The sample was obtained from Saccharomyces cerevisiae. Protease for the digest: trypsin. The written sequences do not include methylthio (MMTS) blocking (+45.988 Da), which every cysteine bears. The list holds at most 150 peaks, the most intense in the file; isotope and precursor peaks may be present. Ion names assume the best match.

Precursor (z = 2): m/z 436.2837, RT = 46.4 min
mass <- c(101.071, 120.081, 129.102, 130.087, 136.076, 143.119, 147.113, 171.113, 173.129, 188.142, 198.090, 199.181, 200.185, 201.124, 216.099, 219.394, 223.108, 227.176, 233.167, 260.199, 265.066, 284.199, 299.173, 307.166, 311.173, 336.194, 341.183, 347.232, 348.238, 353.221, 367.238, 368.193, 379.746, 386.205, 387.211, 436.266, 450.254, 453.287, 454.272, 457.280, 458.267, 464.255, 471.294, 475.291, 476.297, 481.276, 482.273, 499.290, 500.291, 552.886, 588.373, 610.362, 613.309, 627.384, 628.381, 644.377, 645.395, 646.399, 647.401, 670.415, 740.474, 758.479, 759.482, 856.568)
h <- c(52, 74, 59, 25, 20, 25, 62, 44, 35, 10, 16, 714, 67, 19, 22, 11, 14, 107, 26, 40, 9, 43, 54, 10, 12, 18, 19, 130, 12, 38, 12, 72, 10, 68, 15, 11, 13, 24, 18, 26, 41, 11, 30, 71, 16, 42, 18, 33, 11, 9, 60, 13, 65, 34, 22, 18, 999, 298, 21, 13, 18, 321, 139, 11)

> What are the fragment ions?
101.071 is imm(Q), 129.102 is y(1)-H2O, 130.087 is y(1)-NH3, 143.119 is internal LG-CO, 147.113 is y(1), 171.113 is internal LG, 173.129 is internal SL-CO, 198.090 is internal QS-H2O, 199.181 is a(2), 200.185 is a(2) isotope, 201.124 is internal SL, 216.099 is internal QS, 227.176 is b(2), 260.199 is y(2), 284.199 is b(3), 299.173 is internal GLQ, 347.232 is y(3), 348.238 is y(3) isotope, 379.746 is y(7)(2+), 386.205 is internal GLQS, 387.211 is internal GLQS isotope, 457.280 is y(4)-H2O, 458.267 is y(4)-NH3, 475.291 is y(4), 476.297 is y(4) isotope, 588.373 is y(5), 627.384 is y(6)-H2O, 628.381 is y(6)-H2O isotope, 645.395 is y(6), 646.399 is y(6) isotope, 647.401 is y(6) 2nd isotope, 740.474 is y(7)-H2O, 758.479 is y(7), 759.482 is y(7) isotope

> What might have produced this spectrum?
* LLGLQSLK (very strong)

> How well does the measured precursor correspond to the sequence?
The error is -1.2 ppm, given a calculated m/z of 436.2842.

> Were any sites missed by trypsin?
Missed cleavages: none.